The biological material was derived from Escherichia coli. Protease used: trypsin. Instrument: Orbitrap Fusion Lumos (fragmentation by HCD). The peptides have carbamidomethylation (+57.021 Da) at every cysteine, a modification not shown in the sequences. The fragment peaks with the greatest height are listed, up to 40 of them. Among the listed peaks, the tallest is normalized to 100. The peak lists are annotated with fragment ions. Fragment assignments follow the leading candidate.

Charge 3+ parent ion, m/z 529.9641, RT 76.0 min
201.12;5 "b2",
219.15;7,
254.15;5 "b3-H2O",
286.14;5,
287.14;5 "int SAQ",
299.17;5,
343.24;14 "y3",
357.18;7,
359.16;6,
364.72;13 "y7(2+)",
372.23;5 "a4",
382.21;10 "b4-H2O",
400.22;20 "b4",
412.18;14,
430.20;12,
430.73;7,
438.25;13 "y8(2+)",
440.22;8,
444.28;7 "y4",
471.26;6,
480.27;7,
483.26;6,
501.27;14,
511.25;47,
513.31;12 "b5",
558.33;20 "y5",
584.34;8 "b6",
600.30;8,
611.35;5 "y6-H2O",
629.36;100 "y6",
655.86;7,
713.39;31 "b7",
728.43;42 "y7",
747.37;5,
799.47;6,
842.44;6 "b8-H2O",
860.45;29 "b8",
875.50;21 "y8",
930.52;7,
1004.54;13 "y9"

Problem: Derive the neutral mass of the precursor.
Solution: Computed: 1586.870 Da. Method: (m/z − 1.00728) × 3.

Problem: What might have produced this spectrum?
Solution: ISAQLAEFVANTPVK (prob. 99%)

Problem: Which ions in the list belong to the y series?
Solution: y3, y4, y5, y6, y7, y8 and y9.

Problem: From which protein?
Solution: Uncharacterized protein YjjI (yjjI, P37342), residues 352 to 366.

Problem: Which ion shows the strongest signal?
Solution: The identity of the m/z 629.36 peak is y6: the last 6 residues (ANTPVK), charge 1+.